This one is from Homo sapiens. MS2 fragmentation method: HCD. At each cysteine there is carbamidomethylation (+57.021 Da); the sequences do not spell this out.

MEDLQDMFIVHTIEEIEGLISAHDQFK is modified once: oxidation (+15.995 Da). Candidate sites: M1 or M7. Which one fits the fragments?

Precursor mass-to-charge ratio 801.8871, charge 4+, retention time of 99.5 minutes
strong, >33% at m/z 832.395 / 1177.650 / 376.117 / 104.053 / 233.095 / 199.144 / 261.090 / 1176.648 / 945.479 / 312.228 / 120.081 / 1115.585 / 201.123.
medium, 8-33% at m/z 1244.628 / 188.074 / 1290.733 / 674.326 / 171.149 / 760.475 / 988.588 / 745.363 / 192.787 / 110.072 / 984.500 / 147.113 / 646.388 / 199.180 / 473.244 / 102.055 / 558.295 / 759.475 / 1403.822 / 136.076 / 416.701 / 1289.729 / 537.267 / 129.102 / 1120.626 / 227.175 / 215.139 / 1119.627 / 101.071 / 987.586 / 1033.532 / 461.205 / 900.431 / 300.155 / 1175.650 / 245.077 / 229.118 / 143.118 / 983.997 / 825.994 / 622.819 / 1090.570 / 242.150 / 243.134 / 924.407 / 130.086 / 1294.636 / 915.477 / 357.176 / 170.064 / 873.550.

The fragment evidence, b2 at 261.090, b3 at 376.117 and y22++ at 1294.636, agrees with M7 but not with M1. The site is M7, that is, MEDLQDM[Oxidation]FIVHTIEEIEGLISAHDQFK.

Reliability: very strong
Interpreted peaks: 101.07 = imm Q; 102.06 = imm E; 104.05 = imm M; 110.07 = imm H; 120.08 = imm F; 129.10 = y1-H2O; 130.09 = y1-NH3; 147.11 = y1; 199.18 = internal LI-CO; 201.12 = internal IS; 215.14 = internal TI; 227.18 = internal LI; 229.12 = internal DL; 233.10 = a2; 242.15 = internal LQ; 243.13 = internal IE; 245.08 = internal ED; 261.09 = b2; 300.16 = internal IEG; 357.18 = internal DLQ; 376.12 = b3; 416.70 = y7++; 473.24 = y8++; 537.27 = y4; 558.30 = y10++; 622.82 = y11++; 674.33 = y5; 745.36 = y6; 832.40 = y7; 924.41 = b15++; 945.48 = y8; 984.00 = y17++; 984.50 = y17++ isotope; 1033.53 = y18++; 1115.59 = y10; 1244.63 = y11; 1294.64 = y22++